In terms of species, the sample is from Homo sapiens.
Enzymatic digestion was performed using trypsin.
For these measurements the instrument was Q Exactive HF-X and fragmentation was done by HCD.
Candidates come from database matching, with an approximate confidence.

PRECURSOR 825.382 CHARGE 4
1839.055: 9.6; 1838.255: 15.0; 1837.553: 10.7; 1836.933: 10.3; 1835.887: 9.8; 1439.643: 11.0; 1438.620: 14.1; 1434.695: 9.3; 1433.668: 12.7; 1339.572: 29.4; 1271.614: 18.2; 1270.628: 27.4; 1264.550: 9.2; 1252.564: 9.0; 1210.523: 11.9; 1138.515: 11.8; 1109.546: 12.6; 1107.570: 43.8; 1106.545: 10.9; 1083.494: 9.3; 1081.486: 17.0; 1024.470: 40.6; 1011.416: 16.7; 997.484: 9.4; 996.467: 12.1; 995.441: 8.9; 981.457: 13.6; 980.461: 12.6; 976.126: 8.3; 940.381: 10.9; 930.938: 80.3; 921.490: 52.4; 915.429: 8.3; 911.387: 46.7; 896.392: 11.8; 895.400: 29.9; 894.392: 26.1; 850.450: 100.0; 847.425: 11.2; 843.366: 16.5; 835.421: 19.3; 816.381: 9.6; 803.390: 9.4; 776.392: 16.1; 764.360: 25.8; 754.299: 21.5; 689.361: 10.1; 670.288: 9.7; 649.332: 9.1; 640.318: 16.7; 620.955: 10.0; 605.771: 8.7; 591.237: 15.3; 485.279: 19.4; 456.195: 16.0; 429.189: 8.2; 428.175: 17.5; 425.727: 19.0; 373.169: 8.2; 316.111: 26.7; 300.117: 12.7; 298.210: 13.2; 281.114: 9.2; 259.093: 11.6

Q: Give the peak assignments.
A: 850.450 y7, 930.938 y15²⁺, 921.490 y8, 911.387 b7, 1107.570 y9, 1024.470 b8, 1339.572 b11, 1270.628 y10, 316.111 int(GEE), 764.360 b6, 754.299 int(PSDQYY), 425.727 y7²⁺, 428.175 int(PSDQ), 1081.486 b9, 640.318 y5, 456.195 b7²⁺, 591.237 int(PSDQY), 1438.620 b12, 1433.668 y11, 300.117 int(PSD), 980.461 y16²⁺, 1210.523 b10, 259.093 int(EE), 620.955 y15³⁺, 670.288 b11²⁺, 1264.550 b21-H2O²⁺, 649.332 b5, 605.771 b10²⁺

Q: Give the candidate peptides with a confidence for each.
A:
1. LRSYEDM(ox)IGEEVPSDQYYWAPLAQHER 99%

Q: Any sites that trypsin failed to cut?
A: 1 skipped, after R2.

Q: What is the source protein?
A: Catenin delta-1 (CTNND1, O60716), residues 318 to 344.

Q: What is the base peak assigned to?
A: You are looking at y7 at m/z 850.450, which corresponds to the last 7 residues (PLAQHER), charge 1+.

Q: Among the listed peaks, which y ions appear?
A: y5, y7, y8, y9, y10, y11, y15 and y16.